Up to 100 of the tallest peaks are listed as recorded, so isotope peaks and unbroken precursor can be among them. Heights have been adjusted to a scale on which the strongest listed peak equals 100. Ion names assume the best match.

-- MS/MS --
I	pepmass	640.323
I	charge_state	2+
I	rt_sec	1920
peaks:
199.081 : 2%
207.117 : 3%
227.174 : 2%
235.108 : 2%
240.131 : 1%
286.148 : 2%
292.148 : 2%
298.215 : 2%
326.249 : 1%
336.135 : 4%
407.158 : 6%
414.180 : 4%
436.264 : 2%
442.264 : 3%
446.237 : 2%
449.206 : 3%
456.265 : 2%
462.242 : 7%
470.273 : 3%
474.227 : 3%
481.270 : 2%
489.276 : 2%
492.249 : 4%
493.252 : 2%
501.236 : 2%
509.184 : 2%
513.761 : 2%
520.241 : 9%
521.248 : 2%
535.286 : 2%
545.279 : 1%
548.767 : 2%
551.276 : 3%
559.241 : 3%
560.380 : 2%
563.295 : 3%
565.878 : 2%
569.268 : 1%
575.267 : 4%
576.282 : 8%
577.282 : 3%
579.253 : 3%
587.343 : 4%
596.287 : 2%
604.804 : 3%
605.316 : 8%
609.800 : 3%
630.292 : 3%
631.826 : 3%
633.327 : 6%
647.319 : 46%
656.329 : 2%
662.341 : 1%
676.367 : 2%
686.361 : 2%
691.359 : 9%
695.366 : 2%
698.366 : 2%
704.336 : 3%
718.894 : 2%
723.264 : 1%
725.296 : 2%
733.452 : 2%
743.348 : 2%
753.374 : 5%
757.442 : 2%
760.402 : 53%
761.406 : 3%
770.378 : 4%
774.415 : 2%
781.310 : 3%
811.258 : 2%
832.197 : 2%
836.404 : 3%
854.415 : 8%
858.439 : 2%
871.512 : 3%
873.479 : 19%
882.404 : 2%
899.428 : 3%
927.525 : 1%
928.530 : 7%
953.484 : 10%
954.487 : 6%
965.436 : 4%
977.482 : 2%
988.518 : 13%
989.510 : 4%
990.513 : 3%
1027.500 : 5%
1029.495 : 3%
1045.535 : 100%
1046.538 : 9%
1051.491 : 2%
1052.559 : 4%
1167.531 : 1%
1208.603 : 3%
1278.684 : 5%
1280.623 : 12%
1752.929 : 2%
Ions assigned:
a2: 207.12
b2: 235.11
int. LLA: 298.22
b4: 407.16
int. YGDL: 449.21
y3: 462.24
a5: 492.25
a5 iso1: 493.25
b5: 520.24
b5 iso1: 521.25
y4: 576.28
y4 iso1: 577.28
y10-NH3²⁺: 596.29
y10²⁺: 604.80
y5-NH3: 630.29
b6: 633.33
y5: 647.32
b7-H2O: 686.36
y6: 760.40
y6 iso1: 761.41
y7: 873.48
y8: 988.52
y9: 1045.54
y9 iso1: 1046.54
y10: 1208.60
Match: AYGDLLANWEK
Reliability: 99%
Other contenders: none
Modified residues: none
Monoisotopic mass: 1278.6245 Da
Intensity explained: 58%
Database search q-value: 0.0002
Neutral mass: 1278.631 Da
Order taken from the database: W9-K11

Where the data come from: Source species: Phytophthora nicotianae. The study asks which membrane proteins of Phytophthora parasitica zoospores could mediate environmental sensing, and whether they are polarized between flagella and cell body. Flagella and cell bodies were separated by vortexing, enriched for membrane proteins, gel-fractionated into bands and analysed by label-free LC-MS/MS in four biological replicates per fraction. Digest: trypsin. Recorded on timsTOF Pro.